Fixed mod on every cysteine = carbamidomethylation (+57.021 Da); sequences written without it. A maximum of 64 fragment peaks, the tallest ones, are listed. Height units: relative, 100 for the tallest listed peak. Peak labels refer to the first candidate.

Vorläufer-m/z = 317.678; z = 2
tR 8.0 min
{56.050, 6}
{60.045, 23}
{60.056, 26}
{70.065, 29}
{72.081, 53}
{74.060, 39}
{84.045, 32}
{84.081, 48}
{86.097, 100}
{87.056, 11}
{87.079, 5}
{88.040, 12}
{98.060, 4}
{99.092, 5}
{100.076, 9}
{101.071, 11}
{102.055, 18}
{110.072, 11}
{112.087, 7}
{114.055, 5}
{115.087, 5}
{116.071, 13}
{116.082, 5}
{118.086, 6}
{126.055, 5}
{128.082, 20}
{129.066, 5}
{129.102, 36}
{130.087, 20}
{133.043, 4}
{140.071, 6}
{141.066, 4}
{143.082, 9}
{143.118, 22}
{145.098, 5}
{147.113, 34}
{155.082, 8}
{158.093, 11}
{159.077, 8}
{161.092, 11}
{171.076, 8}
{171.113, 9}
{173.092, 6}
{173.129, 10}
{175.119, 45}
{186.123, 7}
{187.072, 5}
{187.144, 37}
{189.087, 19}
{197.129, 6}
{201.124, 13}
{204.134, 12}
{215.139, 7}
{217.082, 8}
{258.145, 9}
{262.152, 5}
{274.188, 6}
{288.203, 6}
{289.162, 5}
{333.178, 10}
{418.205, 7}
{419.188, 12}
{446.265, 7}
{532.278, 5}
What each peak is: no assignments
Interpretation: no confident match
Observed mass: 633.341 Da

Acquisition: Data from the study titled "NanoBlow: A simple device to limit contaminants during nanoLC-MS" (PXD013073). The sample is from Mus musculus. The study tests a simple gas-curtain device (NanoBlow) that keeps contaminant ions out of the mass spectrometer inlet during nanoLC-MS. A mouse brain tryptic digest was injected repeatedly at two peptide loads to follow contaminant build-up and peptide identifications over many injections. Recorded for this sample: material: brain tryptic digest; dose: 500 ng peptide injected. The enzyme used for digestion was trypsin. Mass spectrometer Q Exactive, fragmentation HCD.